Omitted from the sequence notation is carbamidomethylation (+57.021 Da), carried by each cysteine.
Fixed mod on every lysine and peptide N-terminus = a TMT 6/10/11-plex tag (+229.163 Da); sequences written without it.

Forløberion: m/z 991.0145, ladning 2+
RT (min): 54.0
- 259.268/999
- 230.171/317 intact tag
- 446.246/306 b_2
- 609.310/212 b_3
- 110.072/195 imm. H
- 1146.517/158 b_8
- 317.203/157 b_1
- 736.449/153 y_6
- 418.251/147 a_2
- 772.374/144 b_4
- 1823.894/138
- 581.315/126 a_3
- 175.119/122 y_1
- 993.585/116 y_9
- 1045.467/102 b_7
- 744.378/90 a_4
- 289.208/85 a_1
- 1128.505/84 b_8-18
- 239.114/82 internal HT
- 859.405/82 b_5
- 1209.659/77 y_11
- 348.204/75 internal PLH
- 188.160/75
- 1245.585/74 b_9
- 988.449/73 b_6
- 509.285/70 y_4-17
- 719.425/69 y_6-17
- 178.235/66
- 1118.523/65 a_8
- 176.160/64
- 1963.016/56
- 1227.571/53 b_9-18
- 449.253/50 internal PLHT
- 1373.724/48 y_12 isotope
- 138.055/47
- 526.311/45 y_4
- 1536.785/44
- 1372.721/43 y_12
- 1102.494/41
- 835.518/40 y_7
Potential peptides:
1) SEYYSEGTVPLHTLR - 0.99
Elemental formula: C86[13C]4H138N21[15N]O28
Calculated monoisotopic mass: 1980.0155 Da
Precursor error: -0.6 ppm
Explained intensity: 69%
Bonds covered: 11 of 14
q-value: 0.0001
From protein: Small ribosomal subunit protein uS3 (rpsC, P21465)
Protein positions: 164-178
Organism: Bacillus subtilis
Observed mass: 1980.014 Da

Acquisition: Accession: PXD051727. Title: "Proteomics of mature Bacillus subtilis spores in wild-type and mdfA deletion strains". Source organism: Bacillus subtilis PY79. Experimental condition: strain: PY79; material: mature spores; extract: high pH reversed-phase peptide fraction; fraction: 3. The enzyme used for digestion was trypsin. Instrument | Orbitrap Fusion.